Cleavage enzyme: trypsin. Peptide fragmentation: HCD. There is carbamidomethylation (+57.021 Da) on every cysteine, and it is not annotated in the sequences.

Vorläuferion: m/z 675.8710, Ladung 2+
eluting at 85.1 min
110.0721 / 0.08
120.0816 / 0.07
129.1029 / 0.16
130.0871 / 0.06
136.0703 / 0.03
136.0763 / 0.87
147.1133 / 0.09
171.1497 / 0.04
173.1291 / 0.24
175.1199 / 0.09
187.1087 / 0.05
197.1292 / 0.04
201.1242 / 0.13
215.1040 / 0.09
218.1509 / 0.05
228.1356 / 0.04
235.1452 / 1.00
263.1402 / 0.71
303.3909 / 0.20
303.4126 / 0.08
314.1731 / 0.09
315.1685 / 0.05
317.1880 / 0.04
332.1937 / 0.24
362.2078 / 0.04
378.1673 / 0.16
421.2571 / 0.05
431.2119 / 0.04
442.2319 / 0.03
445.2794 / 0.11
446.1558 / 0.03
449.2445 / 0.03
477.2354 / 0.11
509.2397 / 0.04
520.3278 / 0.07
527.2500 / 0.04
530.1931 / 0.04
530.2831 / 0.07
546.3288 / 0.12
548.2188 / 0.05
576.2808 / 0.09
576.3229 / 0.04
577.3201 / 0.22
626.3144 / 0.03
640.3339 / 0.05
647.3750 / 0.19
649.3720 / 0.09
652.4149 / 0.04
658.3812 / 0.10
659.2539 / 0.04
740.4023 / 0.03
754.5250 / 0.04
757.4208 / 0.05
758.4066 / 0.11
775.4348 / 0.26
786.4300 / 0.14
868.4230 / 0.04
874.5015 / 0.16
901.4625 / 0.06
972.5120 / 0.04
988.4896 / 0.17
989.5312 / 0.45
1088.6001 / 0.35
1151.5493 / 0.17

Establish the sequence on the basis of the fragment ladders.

The neutral mass of the precursor (m/z 675.8710, 2+) is 1349.727 Da.

We read the y series from the C-terminus, starting from water plus a proton (19.018):
y1 147.1133: +128.0955 = K
y2 218.1509: +71.0376 = A
y3 332.1937: +114.0428 = N
y4 445.2794: +113.0857 = L/I
y5 546.3288: +101.0494 = T
y6 647.3750: +101.0462 = T
y7 775.4348: +128.0598 = Q
y8 874.5015: +99.0667 = V
y9 989.5312: +115.0297 = D
y10 1088.6001: +99.0689 = V
From the last y ion to the intact peptide (MH+): 262.13 = possibly V + Y (order not shown)

b ions in order from the N-terminus, measured from a proton (1.007):
b2 263.1402: +262.1329 = possibly V + Y (order not shown)
b3 362.2078: +99.0676 = V
b4 477.2354: +115.0276 = D

Together the steps give <262.1329>VDVQTTLNAK, with each open stretch written as its mass. L = Leu or Ile.

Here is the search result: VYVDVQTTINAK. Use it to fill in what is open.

VY accounts for the 262.1329 gap (calc. 262.132).
Calculated mass 1349.719 Da; observed 1349.727 Da.

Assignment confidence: secure, 99%
Identified fragments: 129.1029 y1-H2O, 130.0871 y1-NH3, 136.0763 Y immonium, 147.1133 y1, 187.1087 internal VD-CO, 201.1242 y2-NH3, 215.1040 internal VD, 218.1509 y2, 228.1356 internal VQ, 235.1452 a2, 263.1402 b2, 314.1731 internal VDV, 315.1685 y3-NH3, 332.1937 y3, 362.2078 b3, 378.1673 internal YVD, 442.2319 internal VDVQ, 445.2794 y4, 449.2445 a4, 477.2354 b4, 546.3288 y5, 647.3750 y6, 757.4208 y7-H2O, 758.4066 y7-NH3, 775.4348 y7, 874.5015 y8, 972.5120 y9-NH3, 989.5312 y9, 1088.6001 y10
Likely interfering peptide: SLYSDHEVFVR (2+, m/z 676.34): 175.1199 y1, 421.2571 y3, 520.3278 y4, 649.3720 y5, 786.4300 y6, 901.4625 y7, 988.4896 y8, 1151.5493 y9